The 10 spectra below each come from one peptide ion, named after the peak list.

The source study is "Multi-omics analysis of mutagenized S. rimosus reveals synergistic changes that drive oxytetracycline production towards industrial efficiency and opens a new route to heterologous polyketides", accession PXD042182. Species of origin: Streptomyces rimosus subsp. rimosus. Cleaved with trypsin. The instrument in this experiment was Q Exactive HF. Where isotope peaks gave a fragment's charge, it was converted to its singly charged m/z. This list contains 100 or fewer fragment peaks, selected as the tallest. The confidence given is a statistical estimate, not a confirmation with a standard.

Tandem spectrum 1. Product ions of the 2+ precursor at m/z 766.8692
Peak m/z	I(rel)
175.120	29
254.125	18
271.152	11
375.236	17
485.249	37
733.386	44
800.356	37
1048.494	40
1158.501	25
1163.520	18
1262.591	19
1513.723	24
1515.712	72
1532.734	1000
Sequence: NRVDAEDSAAELSR [fairly high]
Theoretical neutral mass: 1531.7227 Da
Share of listed intensity explained: 93%
Taxon: Streptomyces rimosus
Order not fixed by the main ion series: N1-R2, A5-D7, S8-E11, L12-S13
Peak identities:
1532.734	precursor
733.386	y7
1048.494	y10
485.249	b4
800.356	b7
175.120	y1
1158.501	b11
1262.591	y12
1163.520	y11
254.125	b2-NH3
375.236	y3
271.152	b2

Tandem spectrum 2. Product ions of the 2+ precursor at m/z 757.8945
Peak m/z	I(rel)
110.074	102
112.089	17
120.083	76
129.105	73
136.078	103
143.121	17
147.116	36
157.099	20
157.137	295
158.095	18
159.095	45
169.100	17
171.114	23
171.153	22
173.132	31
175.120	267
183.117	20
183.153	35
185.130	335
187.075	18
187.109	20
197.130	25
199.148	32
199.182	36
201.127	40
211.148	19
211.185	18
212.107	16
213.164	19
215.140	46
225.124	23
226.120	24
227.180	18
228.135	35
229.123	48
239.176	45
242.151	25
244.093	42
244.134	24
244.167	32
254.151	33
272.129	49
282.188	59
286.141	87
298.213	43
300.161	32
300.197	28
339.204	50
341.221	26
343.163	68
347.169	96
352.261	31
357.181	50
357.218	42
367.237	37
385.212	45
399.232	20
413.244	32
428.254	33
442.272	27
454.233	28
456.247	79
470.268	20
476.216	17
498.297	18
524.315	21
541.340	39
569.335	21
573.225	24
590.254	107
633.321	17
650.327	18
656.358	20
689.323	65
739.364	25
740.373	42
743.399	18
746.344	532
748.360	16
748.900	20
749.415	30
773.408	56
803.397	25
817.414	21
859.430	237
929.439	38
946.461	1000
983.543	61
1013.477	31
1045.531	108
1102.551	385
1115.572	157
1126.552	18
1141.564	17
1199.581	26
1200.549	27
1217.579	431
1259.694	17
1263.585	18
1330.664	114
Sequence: ALLDGVSLGVNEGDR [high]
Theoretical neutral mass: 1513.7736 Da
Share of listed intensity explained: 65%
Taxon: Streptomyces rimosus
Order not fixed by the main ion series: A1-L2, G13-D14
Peak identities:
946.461	y9
746.344	y7
1217.579	y12
1102.551	y11
185.130	b2
157.137	a2
175.120	y1
859.430	y8
1330.664	y13
1045.531	y10
590.254	y5
347.169	y3
286.141	internal LDG
343.163	internal VNE
689.323	y6
385.212	internal LDGV
298.213	b3
244.093	internal NE
541.340	a6
929.439	y9-NH3
413.244	b4
1200.549	y12-NH3
573.225	y5-NH3
171.114	internal LG
569.335	b6
157.099	internal GV
656.358	b7
187.109	internal VS
158.095	y1-NH3
476.216	y4

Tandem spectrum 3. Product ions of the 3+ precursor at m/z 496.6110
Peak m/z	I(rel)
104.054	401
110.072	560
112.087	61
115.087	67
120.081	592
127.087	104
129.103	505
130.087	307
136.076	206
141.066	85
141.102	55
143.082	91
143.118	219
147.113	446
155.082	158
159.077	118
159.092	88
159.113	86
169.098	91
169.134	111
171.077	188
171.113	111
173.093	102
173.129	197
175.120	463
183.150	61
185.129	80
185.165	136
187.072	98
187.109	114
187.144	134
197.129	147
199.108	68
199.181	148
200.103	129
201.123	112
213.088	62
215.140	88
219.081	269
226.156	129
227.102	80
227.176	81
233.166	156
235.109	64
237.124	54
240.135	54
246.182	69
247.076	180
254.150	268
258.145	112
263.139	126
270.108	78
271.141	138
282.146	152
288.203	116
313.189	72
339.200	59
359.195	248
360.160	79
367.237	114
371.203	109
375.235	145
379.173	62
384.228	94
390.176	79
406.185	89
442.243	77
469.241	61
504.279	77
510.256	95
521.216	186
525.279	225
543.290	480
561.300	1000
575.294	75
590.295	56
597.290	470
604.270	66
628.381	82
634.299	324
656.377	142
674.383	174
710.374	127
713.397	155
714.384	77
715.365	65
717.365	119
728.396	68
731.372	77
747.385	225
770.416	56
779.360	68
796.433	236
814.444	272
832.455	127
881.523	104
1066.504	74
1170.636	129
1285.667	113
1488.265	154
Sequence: RVDATLGTLGETVR [high]
Theoretical neutral mass: 1486.8104 Da
Share of listed intensity explained: 24%
Taxon: Streptomyces rimosus
Order not fixed by the main ion series: R1-D3, T12-V13
Peak identities:
561.300	y5
543.290	b5
175.120	y1
814.444	b8
796.433	b8-H2O
525.279	b5-H2O
674.383	y6
713.397	b7
375.235	y3
656.377	b6
832.455	y8
371.203	b3
628.381	a6
442.243	b4
504.279	y4
112.087	imm(R-NH3)

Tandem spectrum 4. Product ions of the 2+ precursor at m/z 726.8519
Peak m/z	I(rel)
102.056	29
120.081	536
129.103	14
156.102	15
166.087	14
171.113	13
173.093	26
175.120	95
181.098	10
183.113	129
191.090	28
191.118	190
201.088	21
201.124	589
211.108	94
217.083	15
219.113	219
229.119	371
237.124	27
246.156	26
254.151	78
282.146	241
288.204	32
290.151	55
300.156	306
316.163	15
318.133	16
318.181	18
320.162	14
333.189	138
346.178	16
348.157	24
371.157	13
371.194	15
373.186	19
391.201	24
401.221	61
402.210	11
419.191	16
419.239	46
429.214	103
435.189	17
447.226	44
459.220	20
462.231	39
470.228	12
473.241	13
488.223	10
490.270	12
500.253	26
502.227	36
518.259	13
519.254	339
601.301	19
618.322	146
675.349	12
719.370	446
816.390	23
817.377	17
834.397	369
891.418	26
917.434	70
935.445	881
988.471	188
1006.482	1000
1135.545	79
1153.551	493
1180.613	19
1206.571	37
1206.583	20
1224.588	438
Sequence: EVAFATDTVGESAR [high]
Theoretical neutral mass: 1451.6892 Da
Share of listed intensity explained: 92%
Taxon: Streptomyces rimosus
Order not fixed by the main ion series: E1-V2
Peak identities:
1006.482	y10
935.445	y9
201.124	a2
120.081	imm(F)
1153.551	y11
719.370	y7
1224.588	y12
229.119	b2
834.397	y8
519.254	y5
300.156	b3
282.146	b3-H2O
219.113	internal AF
191.118	internal AF-CO
988.471	y10-H2O
618.322	y6
333.189	y3
429.214	b4-H2O
175.120	y1
211.108	b2-H2O
1135.545	y11-H2O
917.434	y9-H2O
290.151	internal AFA
447.226	b4
462.231	y4
1206.571	y12-H2O
502.227	y5-NH3
102.056	a1
246.156	y2
500.253	b5-H2O
173.093	internal AT
391.201	internal AFAT
816.390	y8-H2O
459.220	y9-H2O^2+
601.301	b6-H2O
318.181	internal VAF
435.189	internal FATD
817.377	b8-H2O
318.133	internal TDT
316.163	y3-NH3
217.083	internal TD
320.162	internal FAT
171.113	internal VA
518.259	b5
490.270	a5

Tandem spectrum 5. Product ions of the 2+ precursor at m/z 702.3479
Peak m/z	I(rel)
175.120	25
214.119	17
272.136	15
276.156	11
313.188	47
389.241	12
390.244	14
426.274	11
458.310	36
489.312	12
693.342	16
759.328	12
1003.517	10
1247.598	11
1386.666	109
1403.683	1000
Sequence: RDEATGEVVSAGGR [fairly high]
Theoretical neutral mass: 1402.6801 Da
Share of listed intensity explained: 80%
Taxon: Streptomyces rimosus
Order not fixed by the main ion series: A4-E7, V8-G13
Peak identities:
1403.683	precursor
175.120	y1
693.342	precursor-H2O^2+
272.136	b2
759.328	b7
1247.598	y13
1003.517	y11

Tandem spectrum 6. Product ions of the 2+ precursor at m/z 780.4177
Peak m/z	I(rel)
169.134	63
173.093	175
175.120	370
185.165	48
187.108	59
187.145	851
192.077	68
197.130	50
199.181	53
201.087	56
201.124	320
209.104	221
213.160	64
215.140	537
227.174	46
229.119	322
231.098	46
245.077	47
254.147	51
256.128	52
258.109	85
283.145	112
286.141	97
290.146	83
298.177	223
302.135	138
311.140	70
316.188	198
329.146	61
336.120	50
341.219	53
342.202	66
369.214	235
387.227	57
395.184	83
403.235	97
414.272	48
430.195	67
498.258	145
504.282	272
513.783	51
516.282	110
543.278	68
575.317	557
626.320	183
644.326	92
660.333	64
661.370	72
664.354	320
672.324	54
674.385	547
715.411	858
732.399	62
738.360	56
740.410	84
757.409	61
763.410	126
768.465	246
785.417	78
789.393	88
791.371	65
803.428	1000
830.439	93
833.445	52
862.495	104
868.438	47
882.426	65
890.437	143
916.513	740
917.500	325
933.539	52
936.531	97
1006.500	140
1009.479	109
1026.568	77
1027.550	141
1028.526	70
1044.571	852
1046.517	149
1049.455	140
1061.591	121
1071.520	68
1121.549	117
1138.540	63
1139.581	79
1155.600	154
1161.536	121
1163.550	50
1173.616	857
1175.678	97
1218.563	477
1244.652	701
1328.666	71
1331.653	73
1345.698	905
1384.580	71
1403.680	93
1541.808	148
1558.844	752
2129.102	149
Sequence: TLTAEQLEVATLDR [high]
Theoretical neutral mass: 1558.8203 Da
Share of listed intensity explained: 62%
Taxon: Streptomyces rimosus
Order not fixed by the main ion series: T1-L2
Peak identities:
803.428	y7
1345.698	y12
1173.616	y10
1044.571	y9
187.145	a2
916.513	y8
1244.652	y11
575.317	y5
674.385	y6
215.140	b2
175.120	y1
229.119	internal EV
201.124	internal EV-CO
664.354	y12-H2O^2+
504.282	y4
369.214	b4-H2O
298.177	b3-H2O
316.188	b3
626.320	b6-H2O
173.093	internal TA
1155.600	y10-H2O
498.258	b5-H2O
1027.550	y9-NH3
302.135	internal TAE
403.235	y3
644.326	b6
258.109	internal EQ
290.146	y2
785.417	y7-H2O
1026.568	y9-H2O
1328.666	y12-NH3
430.195	internal TAEQ
342.202	internal LEV
757.409	b7
329.146	internal AEQ
387.227	b4
201.087	internal AE
513.783	y9-H2O^2+
197.130	b2-H2O
868.438	b8-H2O

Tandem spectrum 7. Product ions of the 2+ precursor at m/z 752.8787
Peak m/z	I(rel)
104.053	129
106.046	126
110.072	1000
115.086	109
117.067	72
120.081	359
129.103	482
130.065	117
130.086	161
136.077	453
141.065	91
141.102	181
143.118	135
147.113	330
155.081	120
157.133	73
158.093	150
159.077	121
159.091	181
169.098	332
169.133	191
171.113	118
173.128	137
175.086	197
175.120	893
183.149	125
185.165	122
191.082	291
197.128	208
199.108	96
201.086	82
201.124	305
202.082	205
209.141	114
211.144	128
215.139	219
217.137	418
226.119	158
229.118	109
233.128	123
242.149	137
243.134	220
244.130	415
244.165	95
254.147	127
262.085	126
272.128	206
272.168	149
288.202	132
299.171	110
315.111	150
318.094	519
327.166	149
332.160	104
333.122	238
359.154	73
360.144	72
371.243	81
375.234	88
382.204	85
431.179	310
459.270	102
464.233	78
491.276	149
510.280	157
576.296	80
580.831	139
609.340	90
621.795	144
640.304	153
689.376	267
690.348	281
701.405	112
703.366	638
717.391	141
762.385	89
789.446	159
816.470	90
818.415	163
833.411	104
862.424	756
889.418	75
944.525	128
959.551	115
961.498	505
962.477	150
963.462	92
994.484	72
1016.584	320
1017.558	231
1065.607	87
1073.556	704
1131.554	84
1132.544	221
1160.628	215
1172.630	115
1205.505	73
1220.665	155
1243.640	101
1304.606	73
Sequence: DSDLLVTAPESTTR [fairly high]
Theoretical neutral mass: 1503.7417 Da
Share of listed intensity explained: 17%
Taxon: Streptomyces rimosus
Order not fixed by the main ion series: D1-D3, T7-A8, P9-T13
Peak identities:
175.120	y1
862.424	y8
318.094	b3
961.498	y9
431.179	b4
690.348	y6
158.093	y1-NH3

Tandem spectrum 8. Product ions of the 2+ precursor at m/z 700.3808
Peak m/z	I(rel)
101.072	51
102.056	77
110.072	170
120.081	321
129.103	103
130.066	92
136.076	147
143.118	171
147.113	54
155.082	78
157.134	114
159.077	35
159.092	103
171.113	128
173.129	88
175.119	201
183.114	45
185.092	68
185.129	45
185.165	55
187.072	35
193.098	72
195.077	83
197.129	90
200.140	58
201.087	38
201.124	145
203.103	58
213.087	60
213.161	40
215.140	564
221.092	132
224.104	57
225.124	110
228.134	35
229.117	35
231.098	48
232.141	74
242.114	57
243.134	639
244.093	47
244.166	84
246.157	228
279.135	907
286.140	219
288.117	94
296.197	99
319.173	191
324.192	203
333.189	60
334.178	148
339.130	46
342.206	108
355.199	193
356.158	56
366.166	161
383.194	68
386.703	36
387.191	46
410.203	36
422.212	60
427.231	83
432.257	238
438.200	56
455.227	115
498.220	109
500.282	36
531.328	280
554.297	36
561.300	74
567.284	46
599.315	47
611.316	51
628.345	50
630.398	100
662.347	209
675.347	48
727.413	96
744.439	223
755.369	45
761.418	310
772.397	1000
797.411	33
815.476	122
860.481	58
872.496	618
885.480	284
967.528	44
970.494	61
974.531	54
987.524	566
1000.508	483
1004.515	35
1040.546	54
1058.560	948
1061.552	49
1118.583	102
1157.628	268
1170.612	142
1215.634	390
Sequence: ELVADGANVVISGR [high]
Theoretical neutral mass: 1398.7467 Da
Share of listed intensity explained: 40%
Taxon: Streptomyces rimosus
Order not fixed by the main ion series: E1-L2
Peak identities:
1058.560	y11
243.134	b2
872.496	y9
987.524	y10
215.140	a2
531.328	y5
1157.628	y12
432.257	y4
744.439	y7
286.140	internal VAD
324.192	b3-H2O
175.119	y1
319.173	y3
815.476	y8
225.124	b2-H2O
342.206	b3
630.398	y6
727.413	y7-NH3
102.056	a1
232.141	y2
970.494	y10-NH3
1040.546	y11-H2O
244.093	internal ADG
567.284	b6-H2O

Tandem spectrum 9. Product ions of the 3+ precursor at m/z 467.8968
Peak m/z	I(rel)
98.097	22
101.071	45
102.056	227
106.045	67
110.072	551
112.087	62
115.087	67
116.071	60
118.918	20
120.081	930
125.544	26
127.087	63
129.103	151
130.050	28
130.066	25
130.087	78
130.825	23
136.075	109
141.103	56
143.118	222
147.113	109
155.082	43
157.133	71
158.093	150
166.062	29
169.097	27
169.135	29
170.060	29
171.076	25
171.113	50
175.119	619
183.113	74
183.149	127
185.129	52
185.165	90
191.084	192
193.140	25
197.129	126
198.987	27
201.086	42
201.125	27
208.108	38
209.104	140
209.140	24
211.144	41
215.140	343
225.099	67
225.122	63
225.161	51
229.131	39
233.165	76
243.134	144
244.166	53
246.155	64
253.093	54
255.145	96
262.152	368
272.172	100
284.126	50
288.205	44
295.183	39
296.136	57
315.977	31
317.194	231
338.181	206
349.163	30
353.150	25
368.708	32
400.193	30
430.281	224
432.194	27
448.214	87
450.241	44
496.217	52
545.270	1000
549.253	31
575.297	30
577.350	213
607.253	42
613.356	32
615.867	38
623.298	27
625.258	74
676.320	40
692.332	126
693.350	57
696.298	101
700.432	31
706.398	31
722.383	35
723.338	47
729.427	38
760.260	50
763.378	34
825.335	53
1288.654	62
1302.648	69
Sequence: AHSAEEAEFLAAR [high]
Theoretical neutral mass: 1400.6684 Da
Share of listed intensity explained: 51%
Taxon: Streptomyces rimosus
Order not fixed by the main ion series: A1-H2, A4-E5
Peak identities:
545.270	y10-NH3^2+
120.081	imm(F)
175.119	y1
110.072	imm(H)
317.194	y3
102.056	imm(E)
430.281	y4
577.350	y5
158.093	y1-NH3
209.104	b2
696.298	b7
625.258	b6
157.133	internal LA-CO
225.099	internal HS
246.155	y2
112.087	imm(R-NH3)
296.136	b3
825.335	b8
496.217	b5
185.129	internal LA
201.086	internal AE
607.253	b6-H2O
229.131	y2-NH3
706.398	y6
349.163	b4-H2O

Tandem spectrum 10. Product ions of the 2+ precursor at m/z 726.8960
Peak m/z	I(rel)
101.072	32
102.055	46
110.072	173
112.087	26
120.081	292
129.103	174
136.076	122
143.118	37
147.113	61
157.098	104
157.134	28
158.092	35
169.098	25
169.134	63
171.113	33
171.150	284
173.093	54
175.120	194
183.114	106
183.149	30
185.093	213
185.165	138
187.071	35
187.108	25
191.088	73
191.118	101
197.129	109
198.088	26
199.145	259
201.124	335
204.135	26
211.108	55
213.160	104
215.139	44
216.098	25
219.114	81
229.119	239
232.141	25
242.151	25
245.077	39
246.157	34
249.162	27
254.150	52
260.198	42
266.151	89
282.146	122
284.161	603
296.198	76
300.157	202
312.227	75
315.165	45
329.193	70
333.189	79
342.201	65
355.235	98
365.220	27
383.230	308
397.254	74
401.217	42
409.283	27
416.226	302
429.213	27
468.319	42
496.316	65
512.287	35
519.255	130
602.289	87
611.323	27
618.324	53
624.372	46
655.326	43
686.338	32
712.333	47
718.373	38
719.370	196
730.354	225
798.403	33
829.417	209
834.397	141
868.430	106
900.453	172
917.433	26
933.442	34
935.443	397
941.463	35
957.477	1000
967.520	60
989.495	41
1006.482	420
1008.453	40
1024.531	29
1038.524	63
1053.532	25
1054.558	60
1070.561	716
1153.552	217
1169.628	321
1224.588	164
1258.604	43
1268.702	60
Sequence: SPVVLGAVQADSPGR [high]
Theoretical neutral mass: 1451.7732 Da
Share of listed intensity explained: 54%
Order not fixed by the main ion series: S1-P2, A10-D11
Peak identities:
957.477	y10
1070.561	y11
284.161	b3
1169.628	y12
383.230	b4
416.226	y4
171.150	internal VV-CO
199.145	internal VV
730.354	y7
185.093	b2
829.417	y8
175.120	y1
900.453	y9
185.165	internal VL-CO
197.129	internal PV
157.098	a2
213.160	internal VL
355.235	a4
266.151	b3-H2O
602.289	y6
296.198	internal PVV
312.227	internal VVL
329.193	y3
496.316	b5
169.134	internal PV-CO
1268.702	y13
712.333	y7-H2O
624.372	b7
468.319	a5
718.373	precursor-NH3^2+
143.118	internal LG-CO
187.071	internal AD
158.092	y1-NH3
171.113	internal LG
101.072	imm(Q)
365.220	b4-H2O
409.283	internal PVVL
112.087	imm(R-NH3)
1053.532	y11-NH3
232.141	y2
242.151	internal LGA